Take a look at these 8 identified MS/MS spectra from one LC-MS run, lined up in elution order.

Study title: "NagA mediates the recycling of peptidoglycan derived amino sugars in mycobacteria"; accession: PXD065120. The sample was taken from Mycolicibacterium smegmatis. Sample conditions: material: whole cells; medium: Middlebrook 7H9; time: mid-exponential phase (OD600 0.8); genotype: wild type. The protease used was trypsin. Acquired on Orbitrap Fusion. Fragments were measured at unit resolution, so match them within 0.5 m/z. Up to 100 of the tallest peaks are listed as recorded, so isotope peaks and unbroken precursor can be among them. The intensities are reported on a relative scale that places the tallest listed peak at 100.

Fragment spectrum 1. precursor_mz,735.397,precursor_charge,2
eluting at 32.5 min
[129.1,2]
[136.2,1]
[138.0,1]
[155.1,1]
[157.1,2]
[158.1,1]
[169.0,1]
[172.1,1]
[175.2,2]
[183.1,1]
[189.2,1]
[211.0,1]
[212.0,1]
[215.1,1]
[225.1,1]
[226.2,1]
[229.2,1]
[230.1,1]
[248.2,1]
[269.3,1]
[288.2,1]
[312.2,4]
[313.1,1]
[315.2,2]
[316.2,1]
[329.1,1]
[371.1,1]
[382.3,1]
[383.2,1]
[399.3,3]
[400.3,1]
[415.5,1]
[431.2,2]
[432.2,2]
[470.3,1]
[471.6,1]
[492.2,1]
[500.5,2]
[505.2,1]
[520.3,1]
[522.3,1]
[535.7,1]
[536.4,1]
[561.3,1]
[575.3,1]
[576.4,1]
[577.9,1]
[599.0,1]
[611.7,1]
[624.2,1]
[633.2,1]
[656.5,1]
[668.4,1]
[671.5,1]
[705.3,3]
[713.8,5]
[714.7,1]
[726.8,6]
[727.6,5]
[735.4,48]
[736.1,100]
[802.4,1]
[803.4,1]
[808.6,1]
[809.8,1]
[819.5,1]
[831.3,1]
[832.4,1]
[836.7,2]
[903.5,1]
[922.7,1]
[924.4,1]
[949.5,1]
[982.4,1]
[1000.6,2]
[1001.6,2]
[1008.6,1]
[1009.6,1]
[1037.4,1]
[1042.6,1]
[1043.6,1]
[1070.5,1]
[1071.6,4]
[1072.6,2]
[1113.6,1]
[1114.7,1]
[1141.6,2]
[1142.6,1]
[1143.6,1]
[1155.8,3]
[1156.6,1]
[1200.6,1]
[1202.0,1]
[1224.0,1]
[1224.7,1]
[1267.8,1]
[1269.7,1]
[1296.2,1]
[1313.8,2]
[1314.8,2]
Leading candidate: RIEAPTPAYAAPGR - secure
Taxon: Mycolicibacterium smegmatis; Stretches of unproven order: A8-A10, P12-G13
Annotation:
726.8 → precursor-H2O++
312.2 → y3-NH3+
1071.6 → y11+
705.3 → y7+
399.3 → b3+
1141.6 → b11+
157.1 → y1-H2O+
175.2 → y1+
1000.6 → y10+
1313.8 → y13+
1314.8 → y13+ 13C
129.1 → a1+
1072.6 → y11+ 13C
329.1 → y3+
1142.6 → b11+ 13C
1200.6 → y12+
400.3 → y4+
1113.6 → a11+
668.4 → b6+
1042.6 → a10+
1070.5 → b10+
1267.8 → a13+
470.3 → b4+
136.2 → imm(Y)
802.4 → y8+
808.6 → a8+
903.5 → y9+
819.5 → b8-NH3+

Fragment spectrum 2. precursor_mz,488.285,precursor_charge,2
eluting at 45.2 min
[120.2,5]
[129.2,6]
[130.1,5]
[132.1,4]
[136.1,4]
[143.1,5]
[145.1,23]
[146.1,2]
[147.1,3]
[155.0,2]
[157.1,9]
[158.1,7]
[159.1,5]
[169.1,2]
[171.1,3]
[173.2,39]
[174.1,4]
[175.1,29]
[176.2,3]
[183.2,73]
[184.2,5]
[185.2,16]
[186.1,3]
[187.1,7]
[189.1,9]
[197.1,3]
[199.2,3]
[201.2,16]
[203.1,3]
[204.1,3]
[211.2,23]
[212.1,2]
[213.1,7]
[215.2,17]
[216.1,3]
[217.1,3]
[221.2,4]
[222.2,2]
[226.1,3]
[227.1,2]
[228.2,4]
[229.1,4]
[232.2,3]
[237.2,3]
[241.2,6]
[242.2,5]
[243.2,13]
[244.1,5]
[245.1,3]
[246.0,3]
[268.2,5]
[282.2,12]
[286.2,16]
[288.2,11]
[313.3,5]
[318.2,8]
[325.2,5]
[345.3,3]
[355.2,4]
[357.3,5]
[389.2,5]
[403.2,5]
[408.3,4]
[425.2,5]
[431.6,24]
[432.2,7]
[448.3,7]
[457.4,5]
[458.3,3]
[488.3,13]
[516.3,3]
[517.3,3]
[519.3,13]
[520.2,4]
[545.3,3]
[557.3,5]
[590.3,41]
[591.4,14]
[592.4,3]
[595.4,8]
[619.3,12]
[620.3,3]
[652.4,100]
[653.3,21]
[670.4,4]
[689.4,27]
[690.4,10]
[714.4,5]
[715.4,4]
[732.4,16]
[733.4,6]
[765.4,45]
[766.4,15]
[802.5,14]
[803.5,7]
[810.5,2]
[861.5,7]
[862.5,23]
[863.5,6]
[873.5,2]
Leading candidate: IPIGGIYSR - secure
Taxon: Mycolicibacterium smegmatis; Stretches of unproven order: G5-I6
Annotation:
652.4 → y6+
183.2 → a2+
765.4 → y7+
175.1 → y1+
211.2 → b2+
862.5 → y8+
653.3 → y6+ 13C
766.4 → y7+ 13C
157.1 → y1-H2O+
595.4 → y5+
863.5 → y8+ 13C
425.2 → y3+
714.4 → b7+
136.1 → imm(Y)

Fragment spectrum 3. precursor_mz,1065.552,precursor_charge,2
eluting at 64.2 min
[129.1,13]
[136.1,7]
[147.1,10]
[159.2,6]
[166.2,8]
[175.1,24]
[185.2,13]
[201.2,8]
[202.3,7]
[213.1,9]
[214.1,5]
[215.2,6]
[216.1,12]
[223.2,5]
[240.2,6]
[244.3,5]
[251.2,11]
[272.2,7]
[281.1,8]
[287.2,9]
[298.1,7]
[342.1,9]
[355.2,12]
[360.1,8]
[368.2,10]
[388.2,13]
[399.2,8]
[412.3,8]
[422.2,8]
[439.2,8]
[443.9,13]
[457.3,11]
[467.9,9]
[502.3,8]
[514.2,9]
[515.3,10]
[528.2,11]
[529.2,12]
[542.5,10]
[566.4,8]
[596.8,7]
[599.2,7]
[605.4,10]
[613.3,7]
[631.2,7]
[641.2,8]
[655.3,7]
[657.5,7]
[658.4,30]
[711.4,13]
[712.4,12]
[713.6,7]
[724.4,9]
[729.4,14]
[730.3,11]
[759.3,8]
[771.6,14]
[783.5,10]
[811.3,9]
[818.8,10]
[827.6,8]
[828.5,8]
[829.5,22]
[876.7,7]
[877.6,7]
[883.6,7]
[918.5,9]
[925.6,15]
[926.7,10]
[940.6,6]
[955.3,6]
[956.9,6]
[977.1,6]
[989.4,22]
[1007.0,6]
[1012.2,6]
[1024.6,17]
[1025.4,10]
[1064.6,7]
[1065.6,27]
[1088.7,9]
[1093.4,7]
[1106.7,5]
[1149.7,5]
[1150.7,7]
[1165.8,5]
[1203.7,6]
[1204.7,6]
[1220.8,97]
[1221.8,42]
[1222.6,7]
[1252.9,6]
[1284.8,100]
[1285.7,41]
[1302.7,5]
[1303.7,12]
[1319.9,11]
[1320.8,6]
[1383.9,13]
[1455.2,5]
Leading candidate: ASQTNSSAVPVVAM(ox)IGGGQLAR - secure
Taxon: Mycolicibacterium smegmatis; Stretches of unproven order: A1-S2, S6-A8, P10-V11, G16-A21
Annotation:
1284.8 → y13+
1285.7 → y13+ 13C
658.4 → y7+
175.1 → y1+
829.5 → b9-NH3+
989.4 → y10+
1024.6 → b11-H2O+
925.6 → b10-H2O+
729.4 → b8-H2O+
771.6 → y8+
388.2 → b4+
1383.9 → y14+
926.7 → b10-H2O+ 13C
287.2 → b3+
918.5 → y9+
1088.7 → y11+
828.5 → b9-H2O+
360.1 → a4+
502.3 → b5+
159.2 → b2+

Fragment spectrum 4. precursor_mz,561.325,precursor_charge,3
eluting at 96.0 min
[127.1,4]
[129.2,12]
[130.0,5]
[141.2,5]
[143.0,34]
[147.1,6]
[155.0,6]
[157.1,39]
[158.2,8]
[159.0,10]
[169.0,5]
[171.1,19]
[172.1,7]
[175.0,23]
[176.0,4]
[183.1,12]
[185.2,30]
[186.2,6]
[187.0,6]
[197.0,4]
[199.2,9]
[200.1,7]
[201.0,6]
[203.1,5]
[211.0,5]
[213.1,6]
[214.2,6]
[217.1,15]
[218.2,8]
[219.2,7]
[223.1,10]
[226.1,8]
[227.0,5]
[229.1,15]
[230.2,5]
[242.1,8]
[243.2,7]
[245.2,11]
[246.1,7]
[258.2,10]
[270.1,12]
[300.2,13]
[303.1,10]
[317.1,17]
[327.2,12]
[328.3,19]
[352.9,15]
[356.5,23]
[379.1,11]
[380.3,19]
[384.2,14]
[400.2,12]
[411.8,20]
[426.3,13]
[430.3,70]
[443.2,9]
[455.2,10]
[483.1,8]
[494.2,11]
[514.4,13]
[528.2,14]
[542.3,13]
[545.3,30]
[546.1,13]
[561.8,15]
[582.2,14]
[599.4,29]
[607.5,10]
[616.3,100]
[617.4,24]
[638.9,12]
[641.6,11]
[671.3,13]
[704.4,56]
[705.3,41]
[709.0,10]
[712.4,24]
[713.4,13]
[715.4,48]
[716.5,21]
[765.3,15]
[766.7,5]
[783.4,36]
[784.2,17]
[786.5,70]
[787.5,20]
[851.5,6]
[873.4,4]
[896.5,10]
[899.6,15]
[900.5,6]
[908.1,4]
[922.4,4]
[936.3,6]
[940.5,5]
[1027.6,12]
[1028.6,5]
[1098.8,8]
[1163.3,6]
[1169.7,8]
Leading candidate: LAASGIAAGAIAVADIAAR - secure
Taxon: Mycolicibacterium smegmatis; Stretches of unproven order: L1-A2, A3-G5
Annotation:
616.3 → y6+
786.5 → y8+
430.3 → y4+
715.4 → y7+
157.1 → a2+ or y1-H2O+
783.4 → b10+
185.2 → b2+
545.3 → y5+
617.4 → y6+ 13C
712.4 → b9+
175.0 → y1+
716.5 → y7+ 13C
787.5 → y8+ 13C
784.2 → b10+ 13C
317.1 → y3+
229.1 → y2-NH3+
899.6 → y9+
713.4 → b9+ 13C
514.4 → y11++
546.1 → y5+ 13C
1027.6 → y11+
400.2 → b5+
896.5 → b11+
1169.7 → y13+
900.5 → y9+ 13C
1028.6 → y11+ 13C

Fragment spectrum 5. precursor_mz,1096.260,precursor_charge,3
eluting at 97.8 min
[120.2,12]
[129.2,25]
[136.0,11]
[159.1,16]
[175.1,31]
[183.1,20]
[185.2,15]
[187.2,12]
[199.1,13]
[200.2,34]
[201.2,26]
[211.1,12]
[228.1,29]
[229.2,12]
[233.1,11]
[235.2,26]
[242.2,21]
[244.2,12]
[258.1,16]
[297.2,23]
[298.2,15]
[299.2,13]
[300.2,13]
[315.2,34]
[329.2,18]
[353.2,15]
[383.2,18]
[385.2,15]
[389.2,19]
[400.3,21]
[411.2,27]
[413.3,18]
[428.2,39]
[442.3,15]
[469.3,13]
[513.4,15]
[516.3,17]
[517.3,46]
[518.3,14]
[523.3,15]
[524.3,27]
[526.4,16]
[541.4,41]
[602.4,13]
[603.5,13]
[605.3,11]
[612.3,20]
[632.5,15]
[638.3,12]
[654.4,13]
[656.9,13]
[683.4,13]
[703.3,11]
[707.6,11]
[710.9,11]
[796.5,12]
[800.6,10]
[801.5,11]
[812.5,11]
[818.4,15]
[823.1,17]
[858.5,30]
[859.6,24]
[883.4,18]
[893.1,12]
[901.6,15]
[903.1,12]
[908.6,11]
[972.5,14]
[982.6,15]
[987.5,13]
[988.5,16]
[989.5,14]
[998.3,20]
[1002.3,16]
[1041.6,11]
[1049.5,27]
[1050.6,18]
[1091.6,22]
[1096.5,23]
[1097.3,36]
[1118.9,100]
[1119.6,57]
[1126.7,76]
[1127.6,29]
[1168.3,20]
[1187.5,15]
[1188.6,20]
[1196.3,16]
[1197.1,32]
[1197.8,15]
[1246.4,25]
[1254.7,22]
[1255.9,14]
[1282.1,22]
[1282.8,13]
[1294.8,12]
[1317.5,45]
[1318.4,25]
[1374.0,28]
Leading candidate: QADIIIAAVGVPHMVTADMVKPGAAVVDVGVSR - secure
Taxon: Mycolicibacterium smegmatis; Stretches of unproven order: Q1-A2, P12-V20, P22-G23, A25-V27, V29-S32
Annotation:
1118.9 → y22++
1126.7 → y12+
517.3 → y5+
1317.5 → y27++
541.4 → b5+
428.2 → b4+
315.2 → b3+
200.2 → b2+
1197.1 → y24++
175.1 → y1+
1127.6 → y12+ 13C
1374.0 → y28++
524.3 → b5-NH3+
411.2 → b4-NH3+
1246.4 → y25++
297.2 → b3-H2O+
1254.7 → y13+
400.3 → y4-H2O+ or a4+
183.1 → b2-NH3+
1168.3 → y23++
632.5 → y6+
523.3 → b5-H2O+
901.6 → y9+
972.5 → y10+
1255.9 → y13+ 13C
518.3 → y5+ 13C
654.4 → b6+
796.5 → b8+
893.1 → b18-H2O++
244.2 → y2-H2O+
812.5 → y8-H2O+

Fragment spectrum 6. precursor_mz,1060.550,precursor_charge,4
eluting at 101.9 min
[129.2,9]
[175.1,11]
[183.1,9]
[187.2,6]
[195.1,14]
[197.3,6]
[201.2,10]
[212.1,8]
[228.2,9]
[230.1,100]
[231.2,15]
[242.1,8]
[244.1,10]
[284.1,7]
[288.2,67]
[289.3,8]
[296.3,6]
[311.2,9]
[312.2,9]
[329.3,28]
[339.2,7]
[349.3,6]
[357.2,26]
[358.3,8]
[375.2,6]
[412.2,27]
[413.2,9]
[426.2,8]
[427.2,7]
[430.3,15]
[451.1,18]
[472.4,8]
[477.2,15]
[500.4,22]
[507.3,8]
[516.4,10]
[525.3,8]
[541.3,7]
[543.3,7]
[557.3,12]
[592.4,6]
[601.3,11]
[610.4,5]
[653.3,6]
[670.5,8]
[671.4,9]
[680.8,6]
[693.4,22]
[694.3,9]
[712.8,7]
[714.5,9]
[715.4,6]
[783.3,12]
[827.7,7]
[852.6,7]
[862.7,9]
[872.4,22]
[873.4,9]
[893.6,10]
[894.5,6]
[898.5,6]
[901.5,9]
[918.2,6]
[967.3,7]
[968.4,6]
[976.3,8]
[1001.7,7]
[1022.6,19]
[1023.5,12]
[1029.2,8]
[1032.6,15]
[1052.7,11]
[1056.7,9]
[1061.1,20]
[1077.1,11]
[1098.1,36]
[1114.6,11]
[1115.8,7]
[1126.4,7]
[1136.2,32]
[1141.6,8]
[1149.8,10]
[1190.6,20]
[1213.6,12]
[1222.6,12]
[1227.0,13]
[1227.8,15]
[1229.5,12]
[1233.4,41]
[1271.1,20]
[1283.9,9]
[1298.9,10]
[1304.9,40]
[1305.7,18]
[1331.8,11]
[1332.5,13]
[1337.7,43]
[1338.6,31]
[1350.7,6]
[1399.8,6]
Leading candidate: TQVTIQYDGTTPVRLDTVVLSTQHADGIDLEGTLTPDIR - secure
Taxon: Mycolicibacterium smegmatis; Stretches of unproven order: T1-Q2, Y7-L15, D16-V18, V19-D26, G27-D29, L30-E31, G32-T33, P36-D37
Annotation:
230.1 → b2+
288.2 → y2+
1337.7 → y37+++
1233.4 → y34+++
329.3 → b3+
412.2 → b4-H2O+
872.4 → y8+
500.4 → y4+
1190.6 → b11-H2O+ or y33+++
430.3 → b4+
1114.6 → y10+
601.3 → y5+
175.1 → y1+
714.5 → y6+
873.4 → y8+ 13C
671.4 → b6+
312.2 → b3-NH3+
311.2 → b3-H2O+
1283.9 → y24++
525.3 → b5-H2O+
212.1 → b2-H2O+
1126.4 → y21++
1115.8 → y10+ 13C
543.3 → b5+
1399.8 → y13+

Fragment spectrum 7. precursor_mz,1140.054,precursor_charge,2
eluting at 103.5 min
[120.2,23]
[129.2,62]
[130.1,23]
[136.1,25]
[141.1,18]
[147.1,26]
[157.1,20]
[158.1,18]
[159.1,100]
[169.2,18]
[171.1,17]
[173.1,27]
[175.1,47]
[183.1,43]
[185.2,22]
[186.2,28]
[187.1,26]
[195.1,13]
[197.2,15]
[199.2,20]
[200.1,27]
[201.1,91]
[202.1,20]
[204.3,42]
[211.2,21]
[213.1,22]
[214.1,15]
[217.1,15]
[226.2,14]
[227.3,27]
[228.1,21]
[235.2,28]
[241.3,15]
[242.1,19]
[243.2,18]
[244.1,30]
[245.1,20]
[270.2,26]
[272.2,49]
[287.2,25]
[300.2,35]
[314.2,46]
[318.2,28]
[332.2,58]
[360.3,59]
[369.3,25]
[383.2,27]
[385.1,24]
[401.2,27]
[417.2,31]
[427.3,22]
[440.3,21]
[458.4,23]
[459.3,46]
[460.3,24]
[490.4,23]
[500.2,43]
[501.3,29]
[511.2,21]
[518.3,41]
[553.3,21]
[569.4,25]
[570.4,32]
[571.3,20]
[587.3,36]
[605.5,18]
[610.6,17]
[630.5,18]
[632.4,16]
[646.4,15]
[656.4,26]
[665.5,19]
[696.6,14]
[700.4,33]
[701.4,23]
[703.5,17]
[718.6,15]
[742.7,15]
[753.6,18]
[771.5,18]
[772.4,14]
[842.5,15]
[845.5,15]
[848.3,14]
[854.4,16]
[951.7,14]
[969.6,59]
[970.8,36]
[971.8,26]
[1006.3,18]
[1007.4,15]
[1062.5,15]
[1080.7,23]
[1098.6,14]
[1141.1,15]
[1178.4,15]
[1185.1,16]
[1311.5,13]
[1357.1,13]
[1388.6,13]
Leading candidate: EAMWLSFDSDQPTALQVGVGK - secure
Taxon: Mycolicibacterium smegmatis; Stretches of unproven order: E1-A2, L5-Q11, P12-T13, G18-V19
Annotation:
159.1 → imm(W)
201.1 → b2+
129.2 → y1-H2O+
969.6 → y10+
360.3 → y4+
332.2 → b3+
459.3 → y5+
314.2 → b3-H2O+
183.1 → b2-H2O+
500.2 → b4-H2O+
204.3 → y2+
518.3 → b4+
587.3 → y6+
970.8 → y10+ 13C
700.4 → y7+
186.2 → y2-H2O+
173.1 → a2+
147.1 → y1+
569.4 → y6-H2O+
120.2 → imm(F)
771.5 → y8+

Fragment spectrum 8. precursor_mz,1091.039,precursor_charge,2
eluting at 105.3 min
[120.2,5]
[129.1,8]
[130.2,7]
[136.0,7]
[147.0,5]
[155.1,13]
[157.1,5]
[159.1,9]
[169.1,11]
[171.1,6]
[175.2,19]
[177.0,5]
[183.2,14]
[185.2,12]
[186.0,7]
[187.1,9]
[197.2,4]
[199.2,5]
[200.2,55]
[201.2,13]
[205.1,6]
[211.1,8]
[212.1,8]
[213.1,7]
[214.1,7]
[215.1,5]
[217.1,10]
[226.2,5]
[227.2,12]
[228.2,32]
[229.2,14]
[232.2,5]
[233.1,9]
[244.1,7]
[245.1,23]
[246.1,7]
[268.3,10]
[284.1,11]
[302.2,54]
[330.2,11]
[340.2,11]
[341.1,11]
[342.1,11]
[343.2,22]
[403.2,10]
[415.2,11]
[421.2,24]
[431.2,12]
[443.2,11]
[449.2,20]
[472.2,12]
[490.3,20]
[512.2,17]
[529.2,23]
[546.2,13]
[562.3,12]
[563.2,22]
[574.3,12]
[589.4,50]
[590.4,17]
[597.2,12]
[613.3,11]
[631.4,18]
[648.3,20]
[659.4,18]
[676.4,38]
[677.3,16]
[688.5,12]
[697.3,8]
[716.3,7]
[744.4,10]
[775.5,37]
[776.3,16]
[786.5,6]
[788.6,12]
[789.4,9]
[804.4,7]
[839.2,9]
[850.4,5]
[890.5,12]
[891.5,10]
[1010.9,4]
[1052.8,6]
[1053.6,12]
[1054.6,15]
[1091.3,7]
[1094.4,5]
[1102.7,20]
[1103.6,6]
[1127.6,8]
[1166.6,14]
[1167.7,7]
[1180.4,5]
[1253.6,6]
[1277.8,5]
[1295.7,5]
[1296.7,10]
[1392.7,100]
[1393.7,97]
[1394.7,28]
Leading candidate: NIDEGFIPELYDADVLTTR - secure
Taxon: Mycolicibacterium smegmatis; Stretches of unproven order: N1-I2, A13-D14, L16-T18
Annotation:
1392.7 → y12+
1393.7 → y12+ 13C
200.2 → a2+
589.4 → y5+
676.4 → b6+
775.5 → y7+
228.2 → b2+
529.2 → b5+
343.2 → b3+
648.3 → a6+ or y11++
490.3 → y4+
175.2 → y1+
659.4 → b6-NH3+
590.4 → y5+ 13C
512.2 → b5-NH3+
776.3 → y7+ 13C
677.3 → b6+ 13C
1166.6 → y10+
472.2 → b4+
890.5 → y8+
1053.6 → y9+
789.4 → b7+
211.1 → b2-NH3+
136.0 → imm(Y)
1167.7 → y10+ 13C
157.1 → y1-H2O+
120.2 → imm(F)
1295.7 → y11+
1277.8 → y11-H2O+